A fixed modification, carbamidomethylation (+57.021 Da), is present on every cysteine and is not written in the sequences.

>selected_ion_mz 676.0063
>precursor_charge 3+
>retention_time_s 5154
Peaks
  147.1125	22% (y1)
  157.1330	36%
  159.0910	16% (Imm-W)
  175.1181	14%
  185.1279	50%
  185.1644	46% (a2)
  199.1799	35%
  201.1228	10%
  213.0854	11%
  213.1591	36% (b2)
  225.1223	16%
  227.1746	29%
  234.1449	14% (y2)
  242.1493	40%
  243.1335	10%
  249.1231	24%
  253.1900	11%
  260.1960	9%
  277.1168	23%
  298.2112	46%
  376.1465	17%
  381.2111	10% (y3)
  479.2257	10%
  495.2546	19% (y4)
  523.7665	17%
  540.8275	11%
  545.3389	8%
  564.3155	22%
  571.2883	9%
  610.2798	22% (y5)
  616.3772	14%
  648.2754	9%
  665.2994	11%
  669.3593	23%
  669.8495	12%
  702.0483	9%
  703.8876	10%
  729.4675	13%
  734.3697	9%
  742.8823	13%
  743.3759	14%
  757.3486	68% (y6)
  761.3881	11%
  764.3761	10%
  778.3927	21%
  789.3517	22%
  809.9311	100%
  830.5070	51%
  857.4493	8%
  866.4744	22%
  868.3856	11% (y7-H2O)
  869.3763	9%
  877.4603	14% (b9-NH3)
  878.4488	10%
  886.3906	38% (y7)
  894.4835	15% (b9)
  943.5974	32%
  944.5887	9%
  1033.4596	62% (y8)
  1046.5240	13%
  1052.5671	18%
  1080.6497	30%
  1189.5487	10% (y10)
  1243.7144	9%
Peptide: VIVWNGPAGVFEFDNFSK
Estimated probability: 99%
Elemental formula: C97H136N22O26 | Backbone bonds with an ion: 11 of 17 | Taxon: Nasonia vitripennis | Stretches of unproven order: V1-I2, V3-A8

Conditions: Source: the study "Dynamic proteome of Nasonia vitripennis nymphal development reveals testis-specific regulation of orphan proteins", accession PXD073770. Source species: Nasonia vitripennis. The protease used was trypsin. Spectrometer: Q Exactive HF.